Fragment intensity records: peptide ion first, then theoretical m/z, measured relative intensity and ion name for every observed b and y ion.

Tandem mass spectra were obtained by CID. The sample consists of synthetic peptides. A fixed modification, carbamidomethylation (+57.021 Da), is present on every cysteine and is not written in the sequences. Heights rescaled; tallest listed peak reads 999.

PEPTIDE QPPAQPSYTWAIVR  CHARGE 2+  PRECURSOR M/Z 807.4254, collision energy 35
226.119; 1 (b2)
274.187; 19 (y2)
323.171; 1 (b3)
387.271; 19 (y3)
394.208; 26 (b4)
458.309; 33 (y4)
498.269; 3 (y8++)
522.267; 12 (b5)
546.795; 7 (y9++)
610.825; 16 (y10++)
619.320; 9 (b6)
644.388; 36 (y5)
646.343; 3 (y11++)
694.870; 157 (y12++)
706.352; 25 (b7)
743.396; 41 (y13++)
745.436; 46 (y6)
869.415; 8 (b8)
908.499; 27 (y7)
970.463; 3 (b9)
995.531; 16 (y8)
1092.584; 999 (y9)
1156.542; 5 (b10)
1220.642; 15 (y10)
1227.579; 1 (b11)
1340.663; 7 (b12)
1388.732; 40 (y12)
1439.732; 15 (b13)
1485.785; 2 (y13)

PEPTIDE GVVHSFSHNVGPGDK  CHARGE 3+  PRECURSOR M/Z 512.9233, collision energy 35
147.113; 9 (y1)
157.097; 29 (b2)
160.084; 1 (y3++)
197.116; 19 (b4++)
237.121; 75 (y5++)
256.166; 38 (b3)
262.140; 13 (y2)
286.656; 12 (y6++)
314.166; 3 (b6++)
319.161; 9 (y3)
357.682; 3 (b7++)
393.224; 116 (b4)
412.206; 276 (y8++)
416.214; 122 (y4)
426.212; 223 (b8++)
455.723; 130 (y9++)
473.235; 468 (y5)
480.257; 64 (b5)
483.233; 483 (b9++)
529.257; 94 (y10++)
532.767; 297 (b10++)
561.278; 118 (b11++)
572.304; 685 (y6)
572.773; 685 (y11++)
627.325; 35 (b6)
638.315; 59 (b13++)
641.302; 999 (y12++)
686.347; 408 (y7)
690.836; 397 (y13++)
695.829; 491 (b14++)
714.357; 78 (b7)
740.371; 10 (y14++)
823.406; 25 (y8)
851.416; 43 (b8)
910.438; 39 (y9)
965.459; 17 (b9)
1057.506; 27 (y10)
1064.527; 35 (b10)
1121.549; 17 (b11)
1144.538; 29 (y11)

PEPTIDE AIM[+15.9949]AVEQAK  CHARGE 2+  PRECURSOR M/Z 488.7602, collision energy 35
147.113; 13 (y1)
185.128; 107 (b2)
218.150; 31 (y2)
332.164; 260 (b3)
346.208; 67 (y3)
396.700; 999 (y7++)
403.201; 150 (b4)
453.242; 65 (y8++)
475.251; 304 (y4)
502.269; 147 (b5)
574.320; 180 (y5)
631.312; 58 (b6)
645.357; 553 (y6)
759.371; 35 (b7)
792.392; 627 (y7)
830.408; 73 (b8)
905.476; 1 (y8)

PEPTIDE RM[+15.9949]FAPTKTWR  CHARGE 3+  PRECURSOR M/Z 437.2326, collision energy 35
175.119; 129 (y1)
181.103; 13 (y2++)
226.110; 39 (b3++)
231.627; 41 (y3++)
261.628; 100 (b4++)
295.674; 124 (y4++)
304.144; 70 (b2)
310.155; 30 (b5++)
346.198; 21 (y5++)
361.198; 218 (y2)
394.724; 335 (y6++)
451.212; 299 (b3)
462.246; 999 (y3)
475.250; 32 (b8++)
522.249; 522 (b4)
568.289; 27 (b9++)
577.295; 44 (y9++)
590.341; 320 (y4)
619.302; 5 (b5)
691.389; 142 (y5)
720.350; 211 (b6)
788.441; 158 (y6)
848.445; 21 (b7)
859.478; 2 (y7)
1006.547; 3 (y8)

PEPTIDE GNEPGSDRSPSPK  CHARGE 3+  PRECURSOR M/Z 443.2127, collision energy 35
147.113; 1 (y1)
172.072; 118 (b2)
214.629; 3 (y4++)
244.166; 13 (y2)
258.145; 6 (y5++)
301.114; 185 (b3)
331.198; 3 (y3)
336.195; 15 (y6++)
393.709; 29 (y7++)
398.167; 15 (b4)
407.178; 5 (b8++)
428.250; 55 (y4)
437.225; 75 (y8++)
450.694; 5 (b9++)
455.188; 1 (b5)
465.736; 238 (y9++)
499.220; 1 (b10++)
514.262; 999 (y10++)
542.221; 9 (b6)
542.736; 9 (b11++)
578.783; 298 (y11++)
591.263; 3 (b12++)
657.247; 1 (b7)
671.383; 1 (y6)
900.381; 1 (b9)
1084.465; 1 (b11)

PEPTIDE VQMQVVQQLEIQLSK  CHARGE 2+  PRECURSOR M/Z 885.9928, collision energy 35
347.229; 140 (y3)
359.175; 136 (b3)
475.287; 473 (y4)
487.233; 141 (b4)
586.302; 479 (b5)
588.372; 666 (y5)
593.346; 73 (y10++)
685.370; 510 (b6)
717.414; 571 (y6)
772.429; 484 (y13++)
813.429; 450 (b7)
830.498; 462 (y7)
836.459; 244 (y14++)
941.487; 211 (b8)
958.557; 362 (y8)
1054.571; 320 (b9)
1086.615; 999 (y9)
1183.614; 526 (b10)
1185.684; 944 (y10)
1284.752; 409 (y11)
1296.698; 599 (b11)
1412.811; 320 (y12)
1424.757; 285 (b12)
1537.841; 300 (b13)
1543.851; 149 (y13)
1624.873; 114 (b14)

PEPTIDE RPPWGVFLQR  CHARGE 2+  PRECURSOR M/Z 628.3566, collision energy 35
175.119; 2 (y1)
254.161; 34 (b2)
303.178; 20 (y2)
347.195; 23 (b6++)
351.214; 7 (b3)
360.214; 3 (y6++)
416.262; 23 (y3)
420.729; 38 (b7++)
453.253; 29 (y7++)
477.271; 117 (b8++)
501.780; 124 (y8++)
537.293; 41 (b4)
541.301; 70 (b9++)
550.306; 999 (y9++)
563.330; 57 (y4)
594.315; 52 (b5)
662.398; 41 (y5)
693.383; 146 (b6)
719.420; 82 (y6)
840.452; 214 (b7)
905.499; 84 (y7)
953.536; 240 (b8)
1002.552; 218 (y8)
1081.594; 480 (b9)
1099.605; 959 (y9)

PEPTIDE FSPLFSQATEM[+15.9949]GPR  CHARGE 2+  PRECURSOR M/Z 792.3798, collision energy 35
272.172; 11 (y2)
329.193; 38 (y3)
389.182; 1 (y7++)
445.245; 28 (b4)
453.211; 2 (y8++)
476.229; 54 (y4)
570.261; 35 (y10++)
592.313; 83 (b5)
605.271; 73 (y5)
626.803; 16 (y11++)
675.330; 999 (y12++)
679.345; 35 (b6)
706.319; 118 (y6)
718.846; 28 (y13++)
777.356; 120 (y7)
807.404; 15 (b7)
878.441; 56 (b8)
905.415; 65 (y8)
979.488; 28 (b9)
992.447; 193 (y9)
1108.531; 31 (b10)
1139.515; 104 (y10)
1252.599; 7 (y11)
1255.566; 31 (b11)
1312.588; 23 (b12)
1349.652; 17 (y12)
1409.641; 7 (b13)
1436.684; 3 (y13)

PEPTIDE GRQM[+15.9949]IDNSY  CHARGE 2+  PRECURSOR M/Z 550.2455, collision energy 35
182.081; 384 (y1)
214.130; 23 (b2)
245.116; 16 (b4++)
269.113; 187 (y2)
342.188; 39 (b3)
359.171; 3 (b6++)
383.156; 126 (y3)
459.709; 999 (b8++)
489.224; 111 (b4)
498.183; 225 (y4)
521.735; 32 (y8++)
602.308; 445 (b5)
611.267; 51 (y5)
717.335; 181 (b6)
831.378; 262 (b7)
886.361; 57 (y7)
918.410; 299 (b8)

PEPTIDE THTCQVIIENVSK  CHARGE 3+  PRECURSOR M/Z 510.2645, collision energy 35
147.113; 6 (y1)
167.110; 1 (y3++)
170.584; 2 (b3++)
224.132; 2 (y4++)
234.145; 51 (y2)
239.114; 7 (b2)
250.600; 3 (b4++)
288.653; 24 (y5++)
314.629; 76 (b5++)
333.213; 14 (y3)
340.162; 4 (b3)
345.195; 169 (y6++)
364.163; 481 (b6++)
401.737; 305 (y7++)
420.705; 770 (b7++)
447.256; 73 (y4)
451.271; 35 (y8++)
477.247; 218 (b8++)
515.301; 4 (y9++)
541.769; 47 (b9++)
576.299; 312 (y5)
595.316; 4 (y10++)
598.790; 27 (b10++)
628.251; 171 (b5)
645.840; 8 (y11++)
648.324; 134 (b11++)
689.383; 999 (y6)
691.840; 134 (b12++)
714.369; 11 (y12++)
727.319; 473 (b6)
802.467; 427 (y7)
840.403; 147 (b7)
901.535; 23 (y8)
953.487; 6 (b8)
1029.594; 1 (y9)
1082.530; 1 (b9)

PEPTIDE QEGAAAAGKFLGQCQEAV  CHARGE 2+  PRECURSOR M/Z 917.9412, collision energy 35
258.108; 9 (b2)
315.130; 21 (b3)
318.166; 11 (y3)
386.167; 46 (b4)
446.225; 69 (y4)
457.204; 95 (b5)
466.235; 15 (b10++)
528.241; 128 (b6)
551.288; 26 (b12++)
590.295; 27 (y10++)
599.278; 148 (b7)
606.255; 347 (y5)
615.317; 20 (b13++)
654.324; 23 (y12++)
656.300; 114 (b8)
689.843; 38 (y13++)
695.333; 70 (b14++)
725.361; 40 (y14++)
734.314; 146 (y6)
759.362; 160 (b15++)
784.395; 145 (b9)
789.391; 116 (y16++)
791.335; 786 (y7)
823.883; 757 (b16++)
853.912; 35 (y17++)
859.402; 999 (b17++)
904.419; 230 (y8)
931.463; 99 (b10)
1044.547; 994 (b11)
1051.488; 251 (y9)
1101.569; 147 (b12)
1179.583; 107 (y10)
1229.627; 363 (b13)
1236.604; 639 (y11)
1307.641; 438 (y12)
1378.678; 253 (y13)
1389.658; 116 (b14)
1449.715; 102 (y14)
1517.717; 27 (b15)
1520.753; 14 (y15)
1577.774; 47 (y16)
1646.759; 2 (b16)
1717.796; 1 (b17)

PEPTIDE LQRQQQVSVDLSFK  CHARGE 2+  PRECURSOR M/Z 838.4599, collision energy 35
242.150; 1 (b2)
294.181; 80 (y2)
381.213; 143 (y3)
398.216; 54 (y7++)
398.251; 54 (b3)
441.251; 13 (b7++)
447.750; 4 (y8++)
484.767; 25 (b8++)
494.297; 484 (y4)
511.779; 13 (y9++)
526.310; 45 (b4)
575.809; 11 (y10++)
591.815; 107 (b10++)
609.324; 231 (y5)
639.838; 28 (y11++)
648.357; 29 (b11++)
654.368; 89 (b5)
691.873; 56 (b12++)
708.393; 80 (y6)
717.889; 72 (y12++)
765.407; 41 (b13++)
782.427; 158 (b6)
795.425; 269 (y7)
881.495; 307 (b7)
894.493; 62 (y8)
968.527; 84 (b8)
1022.552; 40 (y9)
1067.596; 276 (b9)
1150.610; 21 (y10)
1182.623; 999 (b10)
1278.669; 37 (y11)
1295.707; 236 (b11)
1382.739; 185 (b12)
1434.770; 10 (y12)
1529.807; 114 (b13)

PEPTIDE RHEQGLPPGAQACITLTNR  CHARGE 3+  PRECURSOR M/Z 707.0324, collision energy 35
212.109; 6 (b3++)
252.150; 7 (y4++)
276.138; 18 (b4++)
289.162; 18 (y2)
294.167; 11 (b2)
302.674; 1 (y5++)
359.216; 4 (y6++)
361.191; 25 (b6++)
390.210; 62 (y3)
409.717; 40 (b7++)
423.210; 12 (b3)
439.232; 14 (y7++)
458.243; 5 (b8++)
474.750; 15 (y8++)
503.294; 78 (y4)
522.273; 86 (b10++)
538.779; 30 (y9++)
551.268; 18 (b4)
574.298; 27 (y10++)
586.302; 161 (b11++)
604.341; 188 (y5)
608.290; 55 (b5)
621.821; 275 (b12++)
651.335; 40 (y12++)
699.862; 999 (y13++)
701.836; 31 (b13++)
717.425; 95 (y6)
721.374; 561 (b6)
756.404; 20 (y14++)
758.378; 278 (b14++)
784.914; 26 (y15++)
808.902; 105 (b15++)
818.427; 29 (b7)
865.444; 141 (b16++)
877.456; 151 (y7)
913.465; 26 (y17++)
915.968; 62 (b17++)
948.493; 122 (y8)
972.501; 46 (b9)
972.989; 46 (b18++)
981.994; 7 (y18++)
1043.538; 45 (b10)
1076.552; 42 (y9)
1147.589; 10 (y10)
1171.597; 12 (b11)
1204.610; 9 (y11)
1242.634; 21 (b12)
1301.663; 19 (y12)
1398.716; 9 (y13)
1830.928; 1 (b17)

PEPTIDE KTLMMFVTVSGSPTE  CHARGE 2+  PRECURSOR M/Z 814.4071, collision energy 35
230.150; 4 (b2)
249.108; 41 (y2)
343.234; 33 (b3)
346.161; 655 (y3)
426.230; 25 (b7++)
433.193; 83 (y4)
474.274; 88 (b4)
490.214; 84 (y5)
526.288; 56 (b9++)
577.246; 727 (y6)
598.314; 33 (b11++)
605.315; 277 (b5)
641.830; 57 (b12++)
676.315; 317 (y7)
690.357; 83 (b13++)
740.881; 834 (b14++)
752.383; 405 (b6)
777.362; 999 (y8)